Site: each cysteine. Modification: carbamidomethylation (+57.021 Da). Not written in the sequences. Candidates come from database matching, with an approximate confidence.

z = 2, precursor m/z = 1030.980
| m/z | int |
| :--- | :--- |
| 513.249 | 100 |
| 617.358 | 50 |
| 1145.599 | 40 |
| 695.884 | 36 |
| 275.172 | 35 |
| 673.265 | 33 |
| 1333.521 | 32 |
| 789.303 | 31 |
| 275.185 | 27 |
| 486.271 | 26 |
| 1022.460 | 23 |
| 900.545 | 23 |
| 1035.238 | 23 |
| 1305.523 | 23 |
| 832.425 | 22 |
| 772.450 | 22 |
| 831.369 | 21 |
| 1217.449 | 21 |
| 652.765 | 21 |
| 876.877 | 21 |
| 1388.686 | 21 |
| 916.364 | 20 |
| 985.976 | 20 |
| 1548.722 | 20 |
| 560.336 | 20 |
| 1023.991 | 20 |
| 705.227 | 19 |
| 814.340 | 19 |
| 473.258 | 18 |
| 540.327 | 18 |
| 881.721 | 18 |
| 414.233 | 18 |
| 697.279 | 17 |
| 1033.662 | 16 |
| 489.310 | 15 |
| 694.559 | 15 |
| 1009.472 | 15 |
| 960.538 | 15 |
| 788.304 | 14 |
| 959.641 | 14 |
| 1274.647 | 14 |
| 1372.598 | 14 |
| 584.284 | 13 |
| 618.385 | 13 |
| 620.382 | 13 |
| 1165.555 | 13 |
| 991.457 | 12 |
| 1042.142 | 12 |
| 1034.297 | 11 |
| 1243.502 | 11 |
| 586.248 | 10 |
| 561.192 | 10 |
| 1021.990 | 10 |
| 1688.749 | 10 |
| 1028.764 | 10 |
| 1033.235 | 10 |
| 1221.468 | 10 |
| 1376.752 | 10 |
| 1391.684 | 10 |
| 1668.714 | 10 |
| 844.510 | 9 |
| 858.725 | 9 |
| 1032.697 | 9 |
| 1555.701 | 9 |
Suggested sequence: CQ(-17.03)KICDQWDNLGALTQK - 70% / anything else - 30%
Neutral mass: 2059.945 Da
Labelled peaks: 275.172 [y_2]; 414.233 [y_8-NH3 2+]; 489.310 [y_4]; 513.249 [b_4]; 560.336 [y_5]; 617.358 [y_6]; 788.304 [b_6]; 916.364 [b_7]; 1021.990 [parent-H2O 2+]; 1022.460 [parent-NH3 2+]; 1145.599 [y_10]; 1217.449 [b_9]; 1388.686 [y_12]; 1548.722 [y_13]; 1668.714 [b_14-NH3]

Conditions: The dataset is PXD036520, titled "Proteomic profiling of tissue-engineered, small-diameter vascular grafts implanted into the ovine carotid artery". Organism(s): Ovis aries. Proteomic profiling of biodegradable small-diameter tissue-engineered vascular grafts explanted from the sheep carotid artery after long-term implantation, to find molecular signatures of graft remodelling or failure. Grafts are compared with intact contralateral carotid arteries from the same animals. Protease: trypsin. The peptides were measured on timsTOF Pro.